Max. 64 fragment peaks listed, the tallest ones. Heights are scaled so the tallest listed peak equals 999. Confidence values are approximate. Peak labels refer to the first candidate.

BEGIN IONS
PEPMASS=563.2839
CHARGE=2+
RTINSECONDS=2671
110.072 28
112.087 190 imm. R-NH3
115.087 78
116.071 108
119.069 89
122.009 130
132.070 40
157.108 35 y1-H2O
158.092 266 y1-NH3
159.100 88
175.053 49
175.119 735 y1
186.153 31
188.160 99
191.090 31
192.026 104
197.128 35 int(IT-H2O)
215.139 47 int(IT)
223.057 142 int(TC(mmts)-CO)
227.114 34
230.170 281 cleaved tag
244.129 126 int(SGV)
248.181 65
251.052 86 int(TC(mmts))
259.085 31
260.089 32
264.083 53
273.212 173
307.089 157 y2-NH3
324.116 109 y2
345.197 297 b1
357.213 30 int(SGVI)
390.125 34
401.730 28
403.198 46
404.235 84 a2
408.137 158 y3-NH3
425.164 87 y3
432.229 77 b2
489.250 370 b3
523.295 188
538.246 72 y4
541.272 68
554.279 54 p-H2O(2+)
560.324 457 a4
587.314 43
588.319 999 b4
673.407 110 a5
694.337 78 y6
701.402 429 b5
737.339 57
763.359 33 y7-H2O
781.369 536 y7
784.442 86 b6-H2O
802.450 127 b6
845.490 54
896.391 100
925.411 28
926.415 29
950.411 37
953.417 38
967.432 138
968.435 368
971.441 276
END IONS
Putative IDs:
1. (tmt)-DSGVITC(mmts)R (0.99)
Modified residues: a TMT 6/10/11-plex tag on the N-terminus and methylthio (MMTS) blocking on C7 | Chemical formula: C42[13C]4H81N12[15N]O15S2 | Monoisotopic mass: 1124.5521 Da | Precursor error: +1.0 ppm | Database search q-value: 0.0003 | Stretches of unproven order: none

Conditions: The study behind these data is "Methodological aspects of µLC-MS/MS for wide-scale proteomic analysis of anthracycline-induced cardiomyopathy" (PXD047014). The sample under study is from Oryctolagus cuniculus. Recorded for this sample: strain: New Zealand White; material: left ventricular myocardium; tmt channels: daunorubicin-treated and saline control, 3 animals each. Protease used: trypsin. Mass spectrometer Q Exactive, fragmentation HCD.